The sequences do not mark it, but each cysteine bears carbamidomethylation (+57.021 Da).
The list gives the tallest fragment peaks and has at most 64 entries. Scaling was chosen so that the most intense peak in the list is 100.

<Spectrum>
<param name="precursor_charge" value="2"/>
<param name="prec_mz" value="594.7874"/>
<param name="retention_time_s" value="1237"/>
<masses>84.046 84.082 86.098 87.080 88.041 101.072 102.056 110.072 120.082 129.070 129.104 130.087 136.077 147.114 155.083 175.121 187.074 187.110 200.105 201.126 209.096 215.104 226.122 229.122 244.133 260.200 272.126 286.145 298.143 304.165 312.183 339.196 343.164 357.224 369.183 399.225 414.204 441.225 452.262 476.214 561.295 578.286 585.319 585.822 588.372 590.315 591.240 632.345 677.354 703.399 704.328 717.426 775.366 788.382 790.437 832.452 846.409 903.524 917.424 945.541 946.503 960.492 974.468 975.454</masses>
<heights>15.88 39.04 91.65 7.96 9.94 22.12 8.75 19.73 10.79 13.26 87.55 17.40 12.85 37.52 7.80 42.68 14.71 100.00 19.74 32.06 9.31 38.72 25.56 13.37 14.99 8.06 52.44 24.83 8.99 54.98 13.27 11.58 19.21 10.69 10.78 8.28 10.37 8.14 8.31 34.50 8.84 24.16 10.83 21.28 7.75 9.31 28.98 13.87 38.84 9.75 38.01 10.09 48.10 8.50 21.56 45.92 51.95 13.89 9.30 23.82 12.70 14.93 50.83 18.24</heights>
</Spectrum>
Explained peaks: 84.046 (Imm-E-H2O); 86.098 (Imm-L/I); 88.041 (a1); 102.056 (Imm-E); 175.121 (y1); 200.105 (int. AAG); 272.126 (int. GVD); 304.165 (y2); 343.164 (b3); 414.204 (b4); 704.328 (y6); 775.366 (y7); 846.409 (y8)
Peptide matches: {"DNLAAGVDEER": 0.98}
Monoisotopic mass: 1187.5418 Da
Matched intensity: 30%
Protein's organism: Homo sapiens

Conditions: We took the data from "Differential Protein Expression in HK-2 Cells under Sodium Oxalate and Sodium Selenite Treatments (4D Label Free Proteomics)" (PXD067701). The sample analysed here came from Homo sapiens. The sample: strain: HK-2; material: cells. Digest: trypsin. Mass spectrometer Q Exactive, fragmentation HCD.